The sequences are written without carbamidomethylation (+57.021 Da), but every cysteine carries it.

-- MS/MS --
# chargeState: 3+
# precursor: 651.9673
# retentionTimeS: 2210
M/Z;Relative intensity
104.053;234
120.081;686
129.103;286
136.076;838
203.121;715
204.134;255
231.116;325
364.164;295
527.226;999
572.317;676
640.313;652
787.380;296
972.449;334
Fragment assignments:
204.134  y2
364.164  y3
527.226  y4
640.313  y5
787.380  y6
972.449  y8
231.116  b2
129.103  y1-H2O
203.121  a2
104.053  M immonium
120.081  F immonium
136.076  Y immonium
Likeliest peptide: MVAVEGMYTGQFIYCGK
ID confidence: probable
Other possibilities: none found
PTMs: only the fixed ones | Monoisotopic mass: 1952.8835 Da | Bonds covered: 7 of 16 | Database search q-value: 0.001 | Protein match: 60S ribosomal protein L8, putative (BN1205_045200, B9PU56) | Residues: 76-92

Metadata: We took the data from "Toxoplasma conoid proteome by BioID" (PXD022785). The specimen is from Toxoplasma gondii RH. Recorded for this sample: strain: RH Δku80 TATi; material: tachyzoites; treatment: biotin; dose: 150 µM; time: 24 h; medium: ED1 medium in human foreskin fibroblasts; extract: streptavidin pulldown. The protease here was trypsin. Instrument | Q Exactive.